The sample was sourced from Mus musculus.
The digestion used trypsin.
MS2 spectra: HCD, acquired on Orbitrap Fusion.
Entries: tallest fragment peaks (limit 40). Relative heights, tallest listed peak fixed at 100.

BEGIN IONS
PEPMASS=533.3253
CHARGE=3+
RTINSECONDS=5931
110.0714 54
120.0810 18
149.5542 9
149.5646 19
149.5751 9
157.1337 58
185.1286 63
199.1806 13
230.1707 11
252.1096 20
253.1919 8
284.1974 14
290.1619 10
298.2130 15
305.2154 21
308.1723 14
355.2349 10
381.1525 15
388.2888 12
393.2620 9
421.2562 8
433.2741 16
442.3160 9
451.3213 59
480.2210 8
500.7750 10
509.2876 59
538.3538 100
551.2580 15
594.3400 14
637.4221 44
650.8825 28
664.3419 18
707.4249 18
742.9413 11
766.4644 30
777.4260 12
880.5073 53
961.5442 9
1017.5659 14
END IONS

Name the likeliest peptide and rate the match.
LAILGIHNEVSK[+304.2071]
How sure: 99%
Could also be: none close

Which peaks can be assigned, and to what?
110.0714 -> imm H | 157.1337 -> a2 | 185.1286 -> b2 | 252.1096 -> int HN | 284.1974 -> int ILG | 298.2130 -> b3 | 305.2154 -> tag ion | 308.1723 -> int GIH | 355.2349 -> int AILG | 381.1525 -> int HNE | 421.2562 -> int LGIH | 451.3213 -> y1 | 480.2210 -> int HNEV | 500.7750 -> y6-NH3++ | 509.2876 -> y6++ | 538.3538 -> y2 | 594.3400 -> y8++ | 637.4221 -> y3 | 650.8825 -> y9++ | 707.4249 -> y10++ | 742.9413 -> y11++ | 766.4644 -> y4 | 880.5073 -> y5 | 961.5442 -> b9 | 1017.5659 -> y6